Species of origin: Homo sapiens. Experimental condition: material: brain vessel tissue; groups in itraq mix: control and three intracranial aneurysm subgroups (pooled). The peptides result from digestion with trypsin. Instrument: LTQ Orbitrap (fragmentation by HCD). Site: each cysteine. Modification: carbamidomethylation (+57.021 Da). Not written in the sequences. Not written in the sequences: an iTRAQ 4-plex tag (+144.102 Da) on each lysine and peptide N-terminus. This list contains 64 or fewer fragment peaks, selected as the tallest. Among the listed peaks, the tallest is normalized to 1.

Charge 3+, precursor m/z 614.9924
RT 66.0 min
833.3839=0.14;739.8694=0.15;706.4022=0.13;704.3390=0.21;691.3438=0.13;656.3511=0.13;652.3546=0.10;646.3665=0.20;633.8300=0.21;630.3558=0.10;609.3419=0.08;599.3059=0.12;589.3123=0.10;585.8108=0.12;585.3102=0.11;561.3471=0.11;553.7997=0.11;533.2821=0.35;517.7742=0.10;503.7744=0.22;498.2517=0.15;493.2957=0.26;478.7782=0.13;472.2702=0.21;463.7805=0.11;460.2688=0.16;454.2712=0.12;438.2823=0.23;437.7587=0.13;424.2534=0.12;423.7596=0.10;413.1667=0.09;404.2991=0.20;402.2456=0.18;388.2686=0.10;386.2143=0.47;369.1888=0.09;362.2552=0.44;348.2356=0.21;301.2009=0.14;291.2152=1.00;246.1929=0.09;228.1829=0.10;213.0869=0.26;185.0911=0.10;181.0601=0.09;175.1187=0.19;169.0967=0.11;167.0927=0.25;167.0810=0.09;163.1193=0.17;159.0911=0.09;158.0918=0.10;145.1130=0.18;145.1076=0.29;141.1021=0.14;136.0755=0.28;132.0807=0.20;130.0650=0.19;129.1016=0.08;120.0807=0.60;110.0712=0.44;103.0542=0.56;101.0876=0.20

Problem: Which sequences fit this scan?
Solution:
#1 LSKPCCYIFPGGR - 99%

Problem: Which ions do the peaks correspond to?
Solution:
120.08  immonium F
136.08  immonium Y
145.11  whole tag
158.09  y1-NH3
175.12  y1
369.19  y4-NH3
386.21  y4
437.76  b5^2
517.77  b6^2
533.28  y5
599.31  b7^2
646.37  y6

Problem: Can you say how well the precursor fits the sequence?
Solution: Using the theoretical m/z of 614.9914, one obtains an error of +1.6 ppm.

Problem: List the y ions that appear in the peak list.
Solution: y1, y4, y5 and y6.